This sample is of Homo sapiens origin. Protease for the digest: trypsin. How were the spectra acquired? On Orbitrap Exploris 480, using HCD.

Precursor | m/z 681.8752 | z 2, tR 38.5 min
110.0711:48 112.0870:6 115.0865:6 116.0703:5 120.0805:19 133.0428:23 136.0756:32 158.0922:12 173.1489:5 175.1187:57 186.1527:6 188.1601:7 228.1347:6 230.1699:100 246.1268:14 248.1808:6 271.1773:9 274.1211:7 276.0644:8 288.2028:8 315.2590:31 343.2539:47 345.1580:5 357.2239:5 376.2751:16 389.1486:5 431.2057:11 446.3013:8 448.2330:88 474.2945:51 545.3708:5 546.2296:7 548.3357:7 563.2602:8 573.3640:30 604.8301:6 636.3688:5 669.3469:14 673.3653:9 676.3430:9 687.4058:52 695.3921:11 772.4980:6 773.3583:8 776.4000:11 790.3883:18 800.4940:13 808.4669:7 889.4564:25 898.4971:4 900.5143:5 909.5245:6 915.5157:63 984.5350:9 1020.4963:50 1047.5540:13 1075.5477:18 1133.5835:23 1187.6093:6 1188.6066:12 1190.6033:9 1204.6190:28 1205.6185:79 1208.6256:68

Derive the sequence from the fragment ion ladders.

The uncharged mass of the precursor at m/z 681.8752 (2+) is 1361.736 Da.

y series, C-terminal residue first, counted from water plus a proton (19.018):
y1 175.1187: +156.1009 = R
y2 288.2028: +113.0841 = L/I
y3 448.2330: +160.0302 = C(+57.02)
y4 563.2602: +115.0272 = D
y5 676.3430: +113.0828 = L/I
y6 790.3883: +114.0453 = N
y7 889.4564: +99.0681 = V
y8 1020.4963: +131.0399 = M
Last y -> MH+ (whole peptide): 342.25 = L/I with the terminal +229.16

b series, N-terminal end first, starting from the mass of a proton (1.007):
b1 343.2539: +342.2466 = L/I with the terminal +229.16
b2 474.2945: +131.0406 = M
b3 573.3640: +99.0695 = V
b4 687.4058: +114.0418 = N
b5 800.4940: +113.0882 = L/I
b6 915.5157: +115.0217 = D
b7 1075.5477: +160.0320 = C(+57.02)
What remains between the final b ion and the whole peptide (MH+, less water)? 269.18 = a gap that fits L/I + R (order open)

The peptide assignment is [TMT6plex]-LMVNLDC[Carbamidomethyl]IR, for which the calculated mass is 1361.736 Da. The ladders do not distinguish L from I.

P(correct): 0.99
Assigned peaks:
ion	m/z
R-NH3 immonium	112.09
C(cam) immonium	133.04
y1-NH3	158.09
y1	175.12
int NL	228.13
intact tag	230.17
int C[Carbamidomethyl]I-CO	246.13
y2-NH3	271.18
int C[Carbamidomethyl]I	274.12
int DC[Carbamidomethyl]	276.06
y2	288.20
a1	315.26
b1	343.25
int MVN	345.16
int LDC[Carbamidomethyl]	389.15
y3-NH3	431.21
a2	446.30
y3	448.23
b2	474.29
a3	545.37
y4-NH3	546.23
y4	563.26
b3	573.36
prec-NH3^2	673.37
y5	676.34
b4	687.41
a5	772.50
y6-NH3	773.36
y6	790.39
b5	800.49
y7	889.46
b6-NH3	898.50
b6	915.52
y8	1020.50
a7	1047.55
b7	1075.55